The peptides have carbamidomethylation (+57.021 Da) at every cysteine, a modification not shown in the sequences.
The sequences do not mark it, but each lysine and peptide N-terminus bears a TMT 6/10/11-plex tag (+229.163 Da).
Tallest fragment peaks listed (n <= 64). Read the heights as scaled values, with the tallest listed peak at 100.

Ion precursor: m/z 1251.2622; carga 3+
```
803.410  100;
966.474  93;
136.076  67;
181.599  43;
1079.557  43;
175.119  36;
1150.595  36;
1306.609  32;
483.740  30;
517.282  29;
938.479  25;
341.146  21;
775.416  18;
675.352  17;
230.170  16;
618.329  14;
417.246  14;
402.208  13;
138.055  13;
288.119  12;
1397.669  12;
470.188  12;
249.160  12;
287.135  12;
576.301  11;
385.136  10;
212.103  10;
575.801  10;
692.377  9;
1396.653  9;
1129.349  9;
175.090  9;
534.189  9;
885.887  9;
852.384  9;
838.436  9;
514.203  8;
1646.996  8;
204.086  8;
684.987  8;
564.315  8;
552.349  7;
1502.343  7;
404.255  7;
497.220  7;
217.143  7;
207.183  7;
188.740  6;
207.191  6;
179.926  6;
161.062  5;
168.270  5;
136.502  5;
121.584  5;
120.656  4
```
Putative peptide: GTETGQYLAMDTEGLLYGSQTPNEECLFLER
Probability correct: 90%
Alternative assignments: none found
Share of listed intensity explained: 68% | Bond coverage: 13 of 30 | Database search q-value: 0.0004 | Taxon: Rattus norvegicus
Ions assigned: y1 (175.119); y3 (417.246); y4 (564.315); y7^2 (483.740); y10 (1306.609); b3 (517.282); b4 (618.329); b5 (675.352); b6 (803.410); b7 (966.474); b8 (1079.557); b9 (1150.595); b11 (1396.653); y2-NH3 (287.135); a6 (775.416); a7 (938.479); int. PN (212.103); int. ETG (288.119); int. PNE (341.146); int. PNEE (470.188); imm(Y) (136.076); cleaved tag (230.170)

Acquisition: The sample originates from Rattus norvegicus. Experimental condition: material: whole brain. The digestion used trypsin. Recorded with HCD fragmentation (instrument: Orbitrap Fusion).